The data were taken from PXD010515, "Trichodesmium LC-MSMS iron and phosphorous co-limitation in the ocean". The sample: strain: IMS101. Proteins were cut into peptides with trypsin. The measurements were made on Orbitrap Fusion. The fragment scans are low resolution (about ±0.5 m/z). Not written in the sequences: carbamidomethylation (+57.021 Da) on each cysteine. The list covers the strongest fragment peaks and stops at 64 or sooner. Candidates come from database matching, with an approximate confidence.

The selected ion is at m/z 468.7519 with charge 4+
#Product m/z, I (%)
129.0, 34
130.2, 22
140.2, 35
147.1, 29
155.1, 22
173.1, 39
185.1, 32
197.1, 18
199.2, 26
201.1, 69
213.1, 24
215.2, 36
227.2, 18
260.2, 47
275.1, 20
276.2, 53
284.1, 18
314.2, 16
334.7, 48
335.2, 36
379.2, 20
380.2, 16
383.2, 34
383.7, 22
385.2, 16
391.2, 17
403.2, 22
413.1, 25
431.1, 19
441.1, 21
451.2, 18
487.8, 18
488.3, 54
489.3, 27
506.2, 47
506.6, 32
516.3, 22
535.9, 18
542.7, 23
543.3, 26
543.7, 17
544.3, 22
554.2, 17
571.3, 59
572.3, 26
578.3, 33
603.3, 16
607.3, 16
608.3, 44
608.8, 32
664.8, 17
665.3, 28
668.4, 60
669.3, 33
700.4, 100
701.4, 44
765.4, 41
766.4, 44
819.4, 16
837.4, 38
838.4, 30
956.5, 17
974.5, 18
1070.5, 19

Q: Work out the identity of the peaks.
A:
mz,ion
147.1,y1
260.2,y2
488.3,y4
603.3,y5
700.4,y6
837.4,y7
974.5,y8
487.8,y8 2+
608.3,y10 2+
665.3,y11 2+
431.1,b4
129.0,y1-H2O
819.4,y7-H2O
213.1,b2-H2O
284.1,b3-H2O
413.1,b4-H2O
403.2,a4
516.3,a5
701.4,y6 M+1

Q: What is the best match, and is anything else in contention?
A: ETAEIILQHHPDVELK - confident